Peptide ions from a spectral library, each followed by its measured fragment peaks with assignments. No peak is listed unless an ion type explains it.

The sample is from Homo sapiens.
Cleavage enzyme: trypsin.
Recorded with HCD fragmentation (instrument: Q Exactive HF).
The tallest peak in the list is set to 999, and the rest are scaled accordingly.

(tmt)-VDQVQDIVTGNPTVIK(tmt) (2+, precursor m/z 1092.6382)
181.097 69 int(PT-H2O)
199.108 30 int(PT)
201.123 49 int(VT)
230.170 823 intact tag
244.093 111 int(DQ)
273.119 48 int(TGN)
280.165 46 int(PTV-H2O)
298.176 39 int(PTV)
301.244 195 a1
329.238 197 b1
343.161 61 int(DQV)
372.187 26 int(VTGN)
376.276 577 y1
444.265 843 b2
489.360 380 y2
544.329 148 a3
572.324 559 b3
588.428 144 y3
643.398 129 a4
671.392 293 b4
689.476 26 y4
768.518 34 y5-H2O
771.455 44 a5
786.528 398 y5
799.451 188 b5
897.451 57 b6-NH3
900.570 55 y6
914.478 999 b6
957.594 82 y7
999.566 31 a7
1027.562 303 b7
1058.640 102 y8
1126.631 148 b8
1157.707 66 y9
1209.667 39 b9-H2O
1227.680 44 b9
1270.790 45 y10
1284.701 34 b10
1370.746 28 a11
1385.820 30 y11
1398.744 94 b11
Posterior probability: 99%

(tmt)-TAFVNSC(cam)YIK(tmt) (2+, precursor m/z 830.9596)
120.081 90 imm F
133.043 47 imm C(cam)
136.076 115 imm Y
230.170 999 intact tag
303.223 112 a1
331.218 271 b1
362.113 35 int(NSC(cam))
374.260 101 a2
376.276 472 y1
384.244 51 b2-H2O
402.255 377 b2
489.360 142 y2
521.329 163 a3
549.324 356 b3
620.398 65 a4
648.392 180 b4
652.423 120 y3
762.434 129 b5
812.455 52 y4
821.476 34 a6
849.467 57 b6
899.486 90 y5
981.501 76 a7
1009.498 102 b7
1013.529 106 y6
1112.599 59 y7
1172.565 64 b8
Posterior probability: 99%

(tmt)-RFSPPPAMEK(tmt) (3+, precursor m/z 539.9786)
120.081 107 imm F
141.102 57 int(PA-CO)
169.097 45 int(PA)
193.639 206 b1(2+)
195.113 60 int(PP)
230.170 833 intact tag
301.684 87 b3-H2O(2+)
310.689 157 b3(2+)
350.211 463 b4-H2O(2+)
359.216 318 b4(2+)
376.276 507 y1
386.271 107 b1
407.742 999 b5(2+)
451.255 122 y6(2+)
456.268 222 b6(2+)
487.308 64 y2-H2O
491.787 128 b7(2+)
505.318 316 y2
516.313 125 b2-NH3
533.340 54 b2
592.377 122 a3
602.362 56 b3-H2O
603.345 402 b3-NH3
620.372 60 b3
636.359 385 y3
707.396 330 y4
804.449 514 y5
901.501 173 y6
954.573 112 a7
982.567 70 b7
Posterior probability: 99%

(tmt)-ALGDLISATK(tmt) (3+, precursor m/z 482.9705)
159.076 18 int(SA)
183.113 17 int(IS-H2O)
201.123 13 int(IS)
230.170 146 intact tag
265.678 14 y3-H2O(2+)
273.212 23 a1
301.207 76 b1
376.276 155 y1
386.296 10 a2
414.291 45 b2
459.313 16 y2-H2O
471.313 43 b3
477.323 219 y2
530.350 21 y3-H2O
548.361 86 y3
586.340 999 b4
617.383 56 y4-H2O
635.393 210 y4
671.429 55 a5
699.424 239 b5
812.508 14 b6
881.528 17 b7-H2O
Posterior probability: 99%

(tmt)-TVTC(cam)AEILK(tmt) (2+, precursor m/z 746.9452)
230.170 999 intact tag
262.086 36 int(TC(cam))
303.223 172 a1
331.218 390 b1
333.123 26 int(TC(cam)A)
361.118 70 int(C(cam)AE)
376.276 447 y1
402.292 116 a2
412.276 32 b2-H2O
430.287 210 b2
462.166 51 int(TC(cam)AE)
489.360 245 y2
531.334 104 b3
602.445 135 y3
663.370 91 a4
673.355 29 b4-H2O
691.365 142 b4
731.486 84 y4
734.408 56 a5
762.402 154 b5
802.524 91 y5
863.450 103 a6
891.445 490 b6
962.554 77 y6
976.536 46 a7
1004.529 167 b7
1063.602 96 y7
1117.615 57 b8
1162.669 42 y8
Posterior probability: 99%